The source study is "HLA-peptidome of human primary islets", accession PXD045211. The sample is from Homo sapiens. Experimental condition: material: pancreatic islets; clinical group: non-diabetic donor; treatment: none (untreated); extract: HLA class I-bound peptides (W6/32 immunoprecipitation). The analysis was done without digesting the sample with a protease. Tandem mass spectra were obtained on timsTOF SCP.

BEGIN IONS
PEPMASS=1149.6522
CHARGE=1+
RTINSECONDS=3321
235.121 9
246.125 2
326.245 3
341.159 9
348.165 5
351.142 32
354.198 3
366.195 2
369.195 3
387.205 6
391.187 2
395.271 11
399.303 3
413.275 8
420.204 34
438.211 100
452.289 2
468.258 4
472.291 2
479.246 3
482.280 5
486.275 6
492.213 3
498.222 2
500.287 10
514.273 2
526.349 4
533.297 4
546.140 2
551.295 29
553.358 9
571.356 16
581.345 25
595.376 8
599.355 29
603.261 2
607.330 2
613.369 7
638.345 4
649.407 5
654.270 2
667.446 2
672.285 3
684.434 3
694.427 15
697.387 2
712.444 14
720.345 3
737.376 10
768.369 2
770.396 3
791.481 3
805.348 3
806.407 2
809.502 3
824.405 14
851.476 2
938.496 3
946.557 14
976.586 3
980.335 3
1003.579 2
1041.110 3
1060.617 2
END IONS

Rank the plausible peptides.
LVLSWLPHGGA
Confidence: near certain
Close rivals: none in contention

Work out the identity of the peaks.
- internal PH, 235.121
- b3, 326.245
- y4, 341.159
- internal LSW-H2O, 369.195
- internal LSW, 387.205
- b4, 413.275
- y5, 438.211
- internal VLSW, 486.275
- internal LSWL, 500.287
- y6, 551.295
- a5, 571.356
- b5-H2O, 581.345
- b5, 599.355
- b6-H2O, 694.427
- b6, 712.444
- y7, 737.376
- b7-H2O, 791.481
- y8-H2O, 806.407
- b7, 809.502
- y8, 824.405
- b8, 946.557
- b9, 1003.579

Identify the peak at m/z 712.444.
The signal at m/z 712.444 is annotated b6: the first 6 residues (LVLSWL), charge 1+.

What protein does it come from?
Growth/differentiation factor 15 (GDF15, Q99988), residues 19 to 29.

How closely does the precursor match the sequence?
m/z calculated: 1149.6415. Resulting error: +9.3 ppm.

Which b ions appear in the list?
b3, b4, b5, b6, b7, b8 and b9.